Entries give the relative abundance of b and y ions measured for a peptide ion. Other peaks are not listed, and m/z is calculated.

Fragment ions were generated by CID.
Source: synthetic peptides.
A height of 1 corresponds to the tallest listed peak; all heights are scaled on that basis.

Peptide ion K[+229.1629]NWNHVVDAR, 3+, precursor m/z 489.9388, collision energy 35
175.119; 0.02 "y1" / 230.629; 0.01 "y4^2+" / 246.156; 0.42 "y2" / 348.693; 0.02 "y6^2+" / 405.714; 0.01 "y7^2+" / 455.248; 0.12 "b5^2+" / 460.251; 0.07 "y4" / 472.308; 0.06 "b2" /
504.782; 0.12 "b6^2+" / 554.317; 0.02 "b7^2+" / 555.776; 0.01 "y9^2+" / 559.320; 0.05 "y5" / 611.830; 1.00 "b8^2+" / 647.349; 0.01 "b9^2+" / 658.387; 0.01 "b3" / 696.379; 0.02 "y6" /
772.430; 0.02 "b4"

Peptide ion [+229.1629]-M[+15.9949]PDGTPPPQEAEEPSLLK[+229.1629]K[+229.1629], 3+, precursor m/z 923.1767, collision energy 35
376.276; 0.19 "y1" / 377.206; 0.12 "b1" / 572.397; 0.27 "y6^2+" / 589.285; 0.12 "b3" / 636.918; 0.12 "y7^2+" / 701.440; 0.15 "y8^2+" / 733.534; 0.15 "y2" / 736.958; 0.15 "y9^2+" /
747.354; 0.31 "b5" / 801.479; 0.08 "y10^2+" / 844.407; 0.08 "b6" / 846.618; 0.15 "y3" / 865.509; 0.04 "y11^2+" / 914.035; 0.08 "y12^2+" / 959.702; 0.04 "y4" / 962.561; 0.19 "y13^2+" /
1011.088; 1.00 "y14^2+" / 1046.734; 0.04 "y5" / 1061.612; 0.04 "y15^2+" / 1090.122; 0.35 "y16^2+" / 1143.786; 0.42 "y6" / 1196.627; 0.35 "b18^2+" / 1272.829; 0.08 "y7" / 1401.872; 0.04 "y8" /
1472.909; 0.04 "y9" / 1624.736; 0.04 "b13"

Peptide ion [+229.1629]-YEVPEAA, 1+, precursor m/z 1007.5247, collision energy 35
387.187; 0.01 "y4" / 393.234; 0.09 "b1" / 522.276; 0.72 "b2" / 621.345; 1.00 "b3" / 718.397; 0.02 "b4" / 847.440; 0.22 "b5" / 918.477; 0.26 "b6"

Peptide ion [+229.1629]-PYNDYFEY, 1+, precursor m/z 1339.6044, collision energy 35
490.286; 0.06 "b2" / 604.329; 0.10 "b3" / 621.255; 0.02 "y4" / 719.356; 1.00 "b4" / 882.419; 0.44 "b5" / 1029.488; 0.47 "b6" / 1158.531; 0.90 "b7"

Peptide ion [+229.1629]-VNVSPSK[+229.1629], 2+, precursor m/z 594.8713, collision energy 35
329.239; 0.38 "b1" / 376.276; 0.21 "y1" / 443.282; 0.58 "b2" / 463.308; 0.07 "y2" / 542.350; 0.61 "b3" / 560.361; 0.95 "y3" / 629.382; 0.60 "b4" / 647.393; 1.00 "y4" /
726.435; 0.01 "b5" / 746.461; 0.25 "y5" / 813.467; 0.08 "b6" / 860.504; 0.74 "y6"